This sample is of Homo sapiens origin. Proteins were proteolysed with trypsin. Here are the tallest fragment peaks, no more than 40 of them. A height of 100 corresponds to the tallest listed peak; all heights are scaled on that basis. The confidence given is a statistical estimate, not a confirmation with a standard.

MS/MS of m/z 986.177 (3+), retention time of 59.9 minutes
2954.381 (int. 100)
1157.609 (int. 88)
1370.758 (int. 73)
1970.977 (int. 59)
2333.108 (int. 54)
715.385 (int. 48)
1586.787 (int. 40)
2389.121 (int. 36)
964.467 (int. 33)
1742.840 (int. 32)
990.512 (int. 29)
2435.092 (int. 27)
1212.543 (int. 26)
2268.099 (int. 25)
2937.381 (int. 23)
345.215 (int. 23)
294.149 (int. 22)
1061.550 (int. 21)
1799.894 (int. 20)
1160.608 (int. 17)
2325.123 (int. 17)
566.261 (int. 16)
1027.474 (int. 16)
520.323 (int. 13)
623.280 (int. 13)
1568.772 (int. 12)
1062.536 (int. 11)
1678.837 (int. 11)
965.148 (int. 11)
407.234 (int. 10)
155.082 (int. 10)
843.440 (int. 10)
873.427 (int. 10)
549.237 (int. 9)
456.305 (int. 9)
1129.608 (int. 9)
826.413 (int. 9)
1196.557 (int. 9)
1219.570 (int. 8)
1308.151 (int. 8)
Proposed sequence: SVLRPSQFGGQPC(cam)TAPLVAFQPC(pam)IPSK
Match confidence: 35%
Runners-up: none of these - 65%
Observed mass: 2955.509 Da
Identified fragments:
| m/z | ion |
|---|---|
| 715.39 | y6 |
| 826.41 | y7-NH3 |
| 843.44 | y7 |
| 990.51 | y8 |
| 1061.55 | y9 |
| 1157.61 | b11 |
| 1160.61 | y10 |
| 1370.76 | y12 |
| 1568.77 | b15-H2O |
| 1586.79 | b15 |